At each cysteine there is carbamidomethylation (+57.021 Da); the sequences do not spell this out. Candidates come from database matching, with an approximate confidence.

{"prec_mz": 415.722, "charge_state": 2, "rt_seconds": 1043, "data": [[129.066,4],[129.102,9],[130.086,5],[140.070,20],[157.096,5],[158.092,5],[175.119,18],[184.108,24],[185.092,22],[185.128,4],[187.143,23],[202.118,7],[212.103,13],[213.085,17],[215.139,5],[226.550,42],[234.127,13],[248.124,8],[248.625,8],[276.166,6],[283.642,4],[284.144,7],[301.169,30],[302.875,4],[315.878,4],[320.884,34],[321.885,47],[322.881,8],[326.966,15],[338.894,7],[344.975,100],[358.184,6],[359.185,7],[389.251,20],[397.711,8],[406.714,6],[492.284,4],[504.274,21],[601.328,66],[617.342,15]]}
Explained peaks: 158.092 = y1-NH3, 175.119 = y1, 202.118 = a2, 212.103 = b2-H2O, 213.085 = b2-NH3, 276.166 = y2, 301.169 = y5^2+, 389.251 = y3, 406.714 = precursor-H2O^2+, 504.274 = y4, 601.328 = y5
Suggested sequence: QTPDLTR
Confidence: very strong
Modifications: none; Intensity explained: 31%; Protein: Peptidase M20 dimerisation domain-containing protein (FOMPIDRAFT_1021435, S8EL29); Neutral mass: 829.429 Da; Residues the ladder does not order: Q1-T2

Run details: Taxonomy: Fomitopsis pinicola. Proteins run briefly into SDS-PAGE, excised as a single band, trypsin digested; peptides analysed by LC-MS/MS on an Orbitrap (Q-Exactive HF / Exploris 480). For digestion, trypsin was used. Spectra were acquired on Orbitrap Exploris 480.